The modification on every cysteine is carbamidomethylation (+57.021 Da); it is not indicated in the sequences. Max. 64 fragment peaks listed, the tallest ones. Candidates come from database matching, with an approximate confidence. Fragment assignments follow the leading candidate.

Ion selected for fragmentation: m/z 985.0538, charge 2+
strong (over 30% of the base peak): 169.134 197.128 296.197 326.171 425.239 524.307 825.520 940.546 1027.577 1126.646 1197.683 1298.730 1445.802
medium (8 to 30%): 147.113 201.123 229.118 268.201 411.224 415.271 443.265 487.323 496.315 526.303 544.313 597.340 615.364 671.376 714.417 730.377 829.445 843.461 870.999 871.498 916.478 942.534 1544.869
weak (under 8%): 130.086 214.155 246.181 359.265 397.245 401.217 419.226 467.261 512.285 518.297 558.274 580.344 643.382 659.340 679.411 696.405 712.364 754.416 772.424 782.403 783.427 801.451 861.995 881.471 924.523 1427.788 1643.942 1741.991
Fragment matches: 130.086 (y1-NH3); 147.113 (y1); 169.134 (internal PV-CO); 197.128 (internal PV); 201.123 (a2); 229.118 (b2); 246.181 (y2); 296.197 (internal PVV); 326.171 (b3); 359.265 (y3); 397.245 (a4); 419.226 (internal VFTA); 425.239 (b4); 443.265 (internal PVVF); 467.261 (internal PLGAQ); 487.323 (y4); 496.315 (a5); 524.307 (b5); 544.313 (internal PVVFT); 580.344 (internal PLGAQL); 643.382 (a6); 671.376 (b6); 754.416 (b7-H2O); 772.424 (b7); 825.520 (y8); 843.461 (b8); 861.995 (y17-H2O++); 870.999 (y17++); 871.498 (y17++ isotope); 924.523 (b9-H2O); 940.546 (y9); 942.534 (b9); 1027.577 (y10); 1126.646 (y11); 1197.683 (y12); 1298.730 (y13); 1427.788 (y14-H2O); 1445.802 (y14); 1544.869 (y15); 1643.942 (y16)
Leading candidate: DIPVVFTAVSDPLGAQLVK - 0.99
Mods: none
Elemental formula: C91H149N21O27
Monoisotopic mass: 1968.0932 Da
Error: -0.1 ppm
Intensity explained: 85%
Bond coverage: 14 of 18
Order not shown by the fragments: D1-I2, P12-A15

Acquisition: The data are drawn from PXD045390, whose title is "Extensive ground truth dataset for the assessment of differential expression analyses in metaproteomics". For digestion, trypsin was used. Spectra were recorded on Orbitrap Exploris 480 using HCD fragmentation.